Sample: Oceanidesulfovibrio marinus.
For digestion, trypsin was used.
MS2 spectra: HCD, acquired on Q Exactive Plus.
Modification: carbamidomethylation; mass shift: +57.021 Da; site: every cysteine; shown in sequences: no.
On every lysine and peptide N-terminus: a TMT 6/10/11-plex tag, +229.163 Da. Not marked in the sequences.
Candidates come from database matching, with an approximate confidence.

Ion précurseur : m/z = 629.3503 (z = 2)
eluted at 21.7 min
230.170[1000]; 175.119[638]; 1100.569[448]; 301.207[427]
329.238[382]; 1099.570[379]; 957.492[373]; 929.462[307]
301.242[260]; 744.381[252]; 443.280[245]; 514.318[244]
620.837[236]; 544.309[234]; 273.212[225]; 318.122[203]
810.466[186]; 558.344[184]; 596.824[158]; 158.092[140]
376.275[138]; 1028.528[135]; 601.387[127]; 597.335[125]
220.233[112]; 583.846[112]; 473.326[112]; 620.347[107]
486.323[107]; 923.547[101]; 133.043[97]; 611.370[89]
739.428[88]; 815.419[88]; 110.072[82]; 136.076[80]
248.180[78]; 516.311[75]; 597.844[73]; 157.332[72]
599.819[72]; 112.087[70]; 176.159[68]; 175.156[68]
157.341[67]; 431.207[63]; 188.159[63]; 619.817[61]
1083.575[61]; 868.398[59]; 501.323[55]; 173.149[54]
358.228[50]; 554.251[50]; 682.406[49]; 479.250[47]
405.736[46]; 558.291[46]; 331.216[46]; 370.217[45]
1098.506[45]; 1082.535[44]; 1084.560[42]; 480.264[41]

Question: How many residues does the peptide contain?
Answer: Residues: 10.

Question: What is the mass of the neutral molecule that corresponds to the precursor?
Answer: 1256.686 Da, from (m/z − 1.00728) × 2.

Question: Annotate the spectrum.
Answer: cleaved tag 230.170, y1 175.119, b1 329.238, y9 929.462, a1 301.242, y7 744.381, b2 443.280, b3 514.318, parent-NH3²⁺ 620.837, y2-NH3 318.122, b7 810.466, y1-NH3 158.092, parent-H2O²⁺ 620.347, a3 486.323, b8 923.547, imm. C(cam) 133.043, b4 611.370, b6 739.428, y8 815.419, imm. R-NH3 112.087, y3-NH3 431.207, b9 1083.575, b5 682.406

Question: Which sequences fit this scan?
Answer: VNAPAGALCR (0.99)

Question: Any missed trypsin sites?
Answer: Missed cleavages: none.

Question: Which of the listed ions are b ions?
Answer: b1, b2, b3, b4, b5, b6, b7, b8 and b9.

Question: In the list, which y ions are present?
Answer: y1, y7, y8 and y9.

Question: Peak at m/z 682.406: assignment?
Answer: m/z 682.406 corresponds to b5, i.e. the first 5 residues (VNAPA), charge 1+.